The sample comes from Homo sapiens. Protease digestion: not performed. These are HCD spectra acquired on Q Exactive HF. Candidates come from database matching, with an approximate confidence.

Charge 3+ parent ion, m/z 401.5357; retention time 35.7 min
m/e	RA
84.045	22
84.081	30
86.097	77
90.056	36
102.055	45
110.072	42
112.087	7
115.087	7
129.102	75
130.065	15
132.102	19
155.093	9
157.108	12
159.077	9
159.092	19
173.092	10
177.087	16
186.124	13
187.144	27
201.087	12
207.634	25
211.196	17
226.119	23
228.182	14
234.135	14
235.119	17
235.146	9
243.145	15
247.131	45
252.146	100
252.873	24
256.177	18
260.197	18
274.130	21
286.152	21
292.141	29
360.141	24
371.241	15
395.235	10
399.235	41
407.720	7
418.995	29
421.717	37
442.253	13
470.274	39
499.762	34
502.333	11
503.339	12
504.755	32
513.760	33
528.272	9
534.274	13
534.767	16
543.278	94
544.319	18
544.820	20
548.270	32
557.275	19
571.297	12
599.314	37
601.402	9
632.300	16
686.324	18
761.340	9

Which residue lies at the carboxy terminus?
Alanine (A)

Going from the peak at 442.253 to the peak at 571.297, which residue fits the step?
Taking the difference yields 129.044, in agreement with glutamate (E), residue mass 129.043.

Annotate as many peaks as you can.
90.056 (y1+), 177.087 (y2+), 632.300 (y6+), 761.340 (y7+), 256.177 (b2+), 442.253 (b3+), 571.297 (b4+), 286.152 (b4++), 686.324 (b5+), 421.717 (b6++), 513.760 (b8++), 557.275 (b9++), 159.077 (y2-H2O+), 504.755 (b8-H2O++), 548.270 (b9-H2O++), 228.182 (a2+), 84.045 (imm(E-H2O)), 102.055 (imm(E)), 112.087 (imm(R-NH3)), 159.092 (imm(W))

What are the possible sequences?
RVWEDRPSSA - 99%
Likely co-fragmented peptide: REIAEVNKKL, charge 3, m/z 400.58; its peaks: 132.102 (y1+), 260.197 (y2+), 399.235 (b3+), 470.274 (b4+), 502.333 (y4+), 599.314 (b5+), 601.402 (y5+)